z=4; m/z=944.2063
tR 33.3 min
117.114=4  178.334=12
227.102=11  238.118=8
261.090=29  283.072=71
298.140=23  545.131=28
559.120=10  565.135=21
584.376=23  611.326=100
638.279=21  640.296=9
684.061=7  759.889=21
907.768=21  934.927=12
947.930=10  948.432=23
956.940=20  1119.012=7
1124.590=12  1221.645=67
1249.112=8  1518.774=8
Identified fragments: internal PE at 227.102; internal PEA at 298.140; y5 at 584.376; y11 2+ at 611.326; internal PPAEQD at 638.279; y14 2+ at 759.889; b18-H2O 2+ at 947.930; b8 at 948.432; b18 2+ at 956.940; b22-H2O 2+ at 1119.012; y10 at 1124.590; y11 at 1221.645; y14 at 1518.774
Best match: QQLSEM(ox)KSHVEDGDIAGAPASSPEAPPAEQDPVQLK picked at isotope +1
ID confidence: 0.60
Other possibilities: none of these (0.40)

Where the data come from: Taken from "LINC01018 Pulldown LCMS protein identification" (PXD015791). In terms of species, the sample is from Homo sapiens. The study asks which proteins bind the human liver-enriched lncRNA LINC01018, which regulates fatty acid oxidation genes in humanized mouse livers. Biotin-labelled LINC01018 was used to pull down proteins from humanized mouse liver lysate, compared with a no-RNA bead control; one run per condition. The sample: strain: humanized TK-NOG mouse; material: liver tissue lysate; treatment: LINC01018 RNA pull-down; extract: biotin-RNA pull-down eluate. Protease for the digest: trypsin. The measurements used Orbitrap Fusion Lumos as the mass spectrometer and HCD for fragmentation.